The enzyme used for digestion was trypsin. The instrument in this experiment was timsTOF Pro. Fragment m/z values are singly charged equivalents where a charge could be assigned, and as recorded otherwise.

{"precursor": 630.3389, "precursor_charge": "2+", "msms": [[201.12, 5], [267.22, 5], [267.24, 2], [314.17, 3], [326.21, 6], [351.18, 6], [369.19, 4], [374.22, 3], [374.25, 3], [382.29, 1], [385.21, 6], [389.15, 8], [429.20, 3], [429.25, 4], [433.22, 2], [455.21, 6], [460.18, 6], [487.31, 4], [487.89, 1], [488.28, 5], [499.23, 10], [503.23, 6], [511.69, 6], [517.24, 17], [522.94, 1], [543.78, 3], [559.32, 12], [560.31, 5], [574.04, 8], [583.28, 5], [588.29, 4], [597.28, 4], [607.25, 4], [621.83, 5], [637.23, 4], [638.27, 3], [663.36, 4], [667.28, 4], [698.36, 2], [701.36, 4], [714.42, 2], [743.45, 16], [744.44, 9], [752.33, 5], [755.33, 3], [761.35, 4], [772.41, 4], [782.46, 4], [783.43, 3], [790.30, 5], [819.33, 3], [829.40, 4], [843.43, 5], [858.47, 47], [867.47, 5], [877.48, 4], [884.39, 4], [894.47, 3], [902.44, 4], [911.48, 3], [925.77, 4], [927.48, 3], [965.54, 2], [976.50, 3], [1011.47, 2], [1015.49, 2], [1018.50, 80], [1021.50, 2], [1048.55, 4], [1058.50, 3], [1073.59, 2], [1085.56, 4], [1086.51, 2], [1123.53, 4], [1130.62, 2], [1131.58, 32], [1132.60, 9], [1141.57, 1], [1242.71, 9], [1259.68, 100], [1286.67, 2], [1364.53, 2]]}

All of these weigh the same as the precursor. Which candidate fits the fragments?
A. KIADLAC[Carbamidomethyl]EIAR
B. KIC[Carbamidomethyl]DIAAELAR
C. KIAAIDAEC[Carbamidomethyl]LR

B
Matched b and y ions stand at 5 for A, 10 for B and 3 for C.

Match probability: 0.99
Peak assignments: 488.28 (y(4)) | 559.32 (y(5)) | 743.45 (y(7)) | 858.47 (y(8)) | 1018.50 (y(9)) | 1131.58 (y(10)) | 517.24 (b(4)) | 701.36 (b(6)) | 772.41 (b(7)) | 1085.56 (b(10)) | 499.23 (b(4)-H2O) | 374.22 (a(3)) | 621.83 (parent-NH3 2+) | 1259.68 (parent) | 385.21 (IAAE internal) | 389.15 (IC[Carbamidomethyl]D internal)